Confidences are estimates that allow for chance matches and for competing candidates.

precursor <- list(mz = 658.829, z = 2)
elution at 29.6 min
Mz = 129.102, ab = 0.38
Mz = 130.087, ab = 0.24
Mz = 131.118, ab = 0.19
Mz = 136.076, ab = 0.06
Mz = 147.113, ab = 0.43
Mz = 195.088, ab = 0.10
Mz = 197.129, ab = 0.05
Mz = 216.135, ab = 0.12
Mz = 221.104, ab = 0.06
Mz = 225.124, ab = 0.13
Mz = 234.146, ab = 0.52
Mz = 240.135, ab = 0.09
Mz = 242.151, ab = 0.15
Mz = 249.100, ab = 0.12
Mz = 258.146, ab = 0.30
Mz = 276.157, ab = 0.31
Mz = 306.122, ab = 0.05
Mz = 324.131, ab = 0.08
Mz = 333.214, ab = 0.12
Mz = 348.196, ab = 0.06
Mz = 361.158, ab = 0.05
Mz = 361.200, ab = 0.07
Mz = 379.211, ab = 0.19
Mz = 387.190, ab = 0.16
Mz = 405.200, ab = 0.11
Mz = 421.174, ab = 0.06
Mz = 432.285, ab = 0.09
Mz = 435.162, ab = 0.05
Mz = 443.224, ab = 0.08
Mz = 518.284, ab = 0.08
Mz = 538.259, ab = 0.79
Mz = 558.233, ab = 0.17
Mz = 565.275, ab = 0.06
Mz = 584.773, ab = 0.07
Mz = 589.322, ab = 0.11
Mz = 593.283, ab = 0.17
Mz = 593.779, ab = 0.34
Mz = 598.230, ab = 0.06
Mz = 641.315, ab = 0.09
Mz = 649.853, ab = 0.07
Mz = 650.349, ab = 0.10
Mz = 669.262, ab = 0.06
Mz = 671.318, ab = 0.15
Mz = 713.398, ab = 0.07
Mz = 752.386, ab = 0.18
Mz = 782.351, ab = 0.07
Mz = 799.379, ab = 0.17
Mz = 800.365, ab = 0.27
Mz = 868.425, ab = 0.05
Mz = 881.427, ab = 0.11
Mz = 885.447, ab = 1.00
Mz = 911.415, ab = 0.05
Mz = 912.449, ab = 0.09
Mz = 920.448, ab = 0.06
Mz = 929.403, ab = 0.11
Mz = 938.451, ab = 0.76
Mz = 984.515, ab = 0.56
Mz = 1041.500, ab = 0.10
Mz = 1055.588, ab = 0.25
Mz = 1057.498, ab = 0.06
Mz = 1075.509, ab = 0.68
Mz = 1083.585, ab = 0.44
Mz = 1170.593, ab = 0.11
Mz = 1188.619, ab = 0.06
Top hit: IQHGEYALEEK, probability 99%
Modifications: none
Calculated mass: 1315.6408 Da
Explained intensity: 55%
Cleavages seen: 9 of 10
Protein: Rho guanine nucleotide exchange factor 33 (ARHGEF33, A0A6J2F661)
Location: 47-57
Taxon: Zalophus californianus
Identified fragments: 538.259 y9^2 | 938.451 y8 | 1075.509 y9 | 147.113 y1 | 129.102 y1-H2O | 593.779 y10-NH3^2 | 276.157 y2 | 258.146 y2-H2O | 130.087 y1-NH3 | 379.211 b3 | 752.386 y6 | 799.379 b7 | 593.283 y10-H2O^2 | 387.190 y3-H2O | 242.151 b2 | 225.124 b2-NH3 | 405.200 y3 | 881.427 y7 | 589.322 y5 | 1041.500 b9 | 195.088 internal-HG | 324.131 internal-HGE | 518.284 y4 | 361.200 b3-H2O | 782.351 b7-NH3 | 565.275 b5 | 421.174 internal-GEYA | 1057.498 y9-H2O | 348.196 internal-YAL | 136.076 immonium Y | 920.448 y8-H2O | 306.122 internal-HGE-H2O
Probable co-eluting peptide: RVLNTEGDVVSK, charge 2, m/z 658.86; its peaks: 234.146 y2 | 333.214 y3 | 432.285 y4 | 713.398 b6 | 885.447 b8 | 984.515 b9 | 1083.585 b10

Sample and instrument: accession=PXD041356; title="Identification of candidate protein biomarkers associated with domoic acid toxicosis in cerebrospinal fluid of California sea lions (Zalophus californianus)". Organism(s): Zalophus californianus. Experimental condition: material: cerebrospinal fluid; setting: stranded animals in rehabilitation, collected post-mortem. Digested with trypsin. The instrument in this experiment was Orbitrap Fusion Lumos.